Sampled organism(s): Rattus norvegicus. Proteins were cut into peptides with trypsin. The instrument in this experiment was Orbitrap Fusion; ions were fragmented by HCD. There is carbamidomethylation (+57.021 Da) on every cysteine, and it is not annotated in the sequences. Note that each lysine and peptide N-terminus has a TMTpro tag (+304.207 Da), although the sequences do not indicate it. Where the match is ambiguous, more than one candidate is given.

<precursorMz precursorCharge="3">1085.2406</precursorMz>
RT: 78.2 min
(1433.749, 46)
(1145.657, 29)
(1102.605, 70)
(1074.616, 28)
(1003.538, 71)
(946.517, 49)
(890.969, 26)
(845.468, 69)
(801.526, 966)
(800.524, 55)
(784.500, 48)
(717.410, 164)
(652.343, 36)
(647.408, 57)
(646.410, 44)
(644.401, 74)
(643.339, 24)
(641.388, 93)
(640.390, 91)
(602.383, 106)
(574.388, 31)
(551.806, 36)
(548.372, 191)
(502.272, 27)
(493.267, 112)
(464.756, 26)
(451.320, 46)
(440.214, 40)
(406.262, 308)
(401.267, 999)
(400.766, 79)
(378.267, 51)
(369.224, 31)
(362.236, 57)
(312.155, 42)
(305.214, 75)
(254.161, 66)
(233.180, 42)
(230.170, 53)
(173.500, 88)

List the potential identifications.
TPVDQTGVSGGVASFICQATGDPRPK - 0.99

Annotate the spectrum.
401.267 → y4(2+)
801.526 → y4
406.262 → b1
548.372 → y2
717.410 → b4
602.383 → b3
305.214 → whole tag
1003.538 → b7
1102.605 → b8
845.468 → b5
254.161 → PR internal
378.267 → a1
946.517 → b6
784.500 → y4-NH3
451.320 → y1
1433.749 → y10
312.155 → PVD internal
440.214 → PVDQ internal
574.388 → a3
1145.657 → y8
1074.616 → y7
890.969 → y13(2+)

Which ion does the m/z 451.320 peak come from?
The identity of the m/z 451.320 peak is y1: the last residue (K), charge 1+.

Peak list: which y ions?
y1, y2, y4, y7, y8, y10 and y13.